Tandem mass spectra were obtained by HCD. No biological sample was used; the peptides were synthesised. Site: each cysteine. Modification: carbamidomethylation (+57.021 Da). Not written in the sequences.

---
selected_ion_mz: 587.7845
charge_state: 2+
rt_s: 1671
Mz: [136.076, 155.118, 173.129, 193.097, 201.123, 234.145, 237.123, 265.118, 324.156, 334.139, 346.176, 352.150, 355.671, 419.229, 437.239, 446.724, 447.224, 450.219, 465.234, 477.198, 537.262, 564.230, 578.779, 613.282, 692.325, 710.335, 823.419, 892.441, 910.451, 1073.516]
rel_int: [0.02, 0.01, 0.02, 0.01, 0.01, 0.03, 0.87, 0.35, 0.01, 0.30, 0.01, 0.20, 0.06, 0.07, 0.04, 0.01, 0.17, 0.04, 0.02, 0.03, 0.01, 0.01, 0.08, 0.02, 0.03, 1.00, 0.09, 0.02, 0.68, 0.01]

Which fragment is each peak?
  234.145 y2
  450.219 y4
  613.282 y5
  710.335 y6
  355.671 y6++
  823.419 y7
  910.451 y8
  1073.516 y9
  537.262 y9++
  265.118 b2
  352.150 b3
  465.234 b4
  692.325 y6-H2O
  892.441 y8-H2O
  446.724 y8-H2O++
  334.139 b3-H2O
  447.224 b4-H2O
  237.123 a2
  324.156 a3
  437.239 a4
  578.779 prec-H2O++
  173.129 internal SI-CO
  201.123 internal SI
  477.198 internal PYSE
  564.230 internal PYSES
  136.076 imm(Y)

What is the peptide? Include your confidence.
TYSIPYSESK
Confidence: 99%